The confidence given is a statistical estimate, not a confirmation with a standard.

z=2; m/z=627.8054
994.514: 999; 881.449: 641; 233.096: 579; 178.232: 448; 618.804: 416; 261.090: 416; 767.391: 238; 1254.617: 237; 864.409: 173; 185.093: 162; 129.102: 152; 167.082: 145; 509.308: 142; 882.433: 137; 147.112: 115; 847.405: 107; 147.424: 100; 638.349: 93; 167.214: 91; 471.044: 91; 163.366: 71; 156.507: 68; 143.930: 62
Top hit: EMLNEESFKK
Match confidence: near certain
PTMs: none; Formula: C54H87N13O19S; Calculated monoisotopic mass: 1253.5962 Da; Share of listed intensity explained: 58%; Cleavages seen: 5 of 9; Observed mass: 1253.596 Da; Order not fixed by the main ion series: E1-M2, L3-N4, S7-K9
Fragment annotation:
- 994.514: y8
- 233.096: a2
- 618.804: precursor-H2O++
- 261.090: b2
- 767.391: y6
- 864.409: y7-NH3
- 129.102: y1-H2O
- 509.308: y4
- 147.112: y1
- 638.349: y5

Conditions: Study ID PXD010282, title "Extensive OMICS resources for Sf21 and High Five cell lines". The study's record names Spodoptera frugiperda and Trichoplusia ni. Sample conditions: strain: High Five; material: cells; extract: tryptic peptides, high pH reversed-phase prefractionated; method: MaxQuant Andromeda peak list, HCD FTMS. The enzyme used for digestion was trypsin. Fragment m/z values are singly charged equivalents where a charge could be assigned, and as recorded otherwise.